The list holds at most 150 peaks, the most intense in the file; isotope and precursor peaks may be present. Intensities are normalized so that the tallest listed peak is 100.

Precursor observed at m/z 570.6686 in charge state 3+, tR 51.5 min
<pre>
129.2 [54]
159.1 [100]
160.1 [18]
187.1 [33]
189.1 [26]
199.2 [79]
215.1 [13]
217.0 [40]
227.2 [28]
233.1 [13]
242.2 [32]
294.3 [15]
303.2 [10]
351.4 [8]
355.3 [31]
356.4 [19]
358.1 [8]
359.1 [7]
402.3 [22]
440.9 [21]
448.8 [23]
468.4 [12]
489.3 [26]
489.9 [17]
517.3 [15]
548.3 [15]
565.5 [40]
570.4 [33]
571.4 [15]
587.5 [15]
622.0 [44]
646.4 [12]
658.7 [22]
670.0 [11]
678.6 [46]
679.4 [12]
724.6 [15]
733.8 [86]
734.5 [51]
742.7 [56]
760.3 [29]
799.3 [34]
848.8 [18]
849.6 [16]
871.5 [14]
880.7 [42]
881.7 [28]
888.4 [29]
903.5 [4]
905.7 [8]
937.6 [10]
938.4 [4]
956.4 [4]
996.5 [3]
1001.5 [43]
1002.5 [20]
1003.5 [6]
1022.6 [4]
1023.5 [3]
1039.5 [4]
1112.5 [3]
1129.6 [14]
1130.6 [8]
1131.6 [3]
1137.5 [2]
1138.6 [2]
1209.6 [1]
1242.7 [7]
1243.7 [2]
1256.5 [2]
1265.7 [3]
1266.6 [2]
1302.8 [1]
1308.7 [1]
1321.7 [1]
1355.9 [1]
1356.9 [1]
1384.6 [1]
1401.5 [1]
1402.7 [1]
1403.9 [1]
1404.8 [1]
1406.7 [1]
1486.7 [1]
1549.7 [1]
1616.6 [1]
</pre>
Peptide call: LLQLLKLQNEDVQR
Assignment confidence: 99%
Precursor mass error: +0.2 ppm
Bond coverage: 12 of 13
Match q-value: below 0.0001
Protein: Plakophilin-2 (Pkp2, Q9CQ73)
Position in protein: 358-371
Taxon: Mus musculus
Measured neutral mass: 1708.984 Da
Fragment annotation: 303.2 -> y(2), 402.3 -> y(3), 517.3 -> y(4), 646.4 -> y(5), 760.3 -> y(6), 888.4 -> y(7), 1001.5 -> y(8), 1129.6 -> y(9), 565.5 -> y(9)++, 1242.7 -> y(10), 622.0 -> y(10)++, 1355.9 -> y(11), 678.6 -> y(11)++, 742.7 -> y(12)++, 799.3 -> y(13)++, 227.2 -> b(2), 355.3 -> b(3), 468.4 -> b(4), 1308.7 -> b(11), 1112.5 -> y(9)-NH3, 199.2 -> a(2), 1002.5 -> y(8) M+1, 1130.6 -> y(9) M+1, 1243.7 -> y(10) M+1, 1356.9 -> y(11) M+1

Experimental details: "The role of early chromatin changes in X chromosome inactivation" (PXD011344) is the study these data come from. Derived from Mus musculus. Sample conditions: strain: TX1072 female embryonic stem cell line or derived clone; material: embryonic stem cell nuclear extract; extract: anti-FLAG immunoprecipitation, on-bead digest. Proteolysis: trypsin. Precursors were fragmented using HCD; instrument: Orbitrap Fusion. Fragment m/z values are accurate only to about 0.5.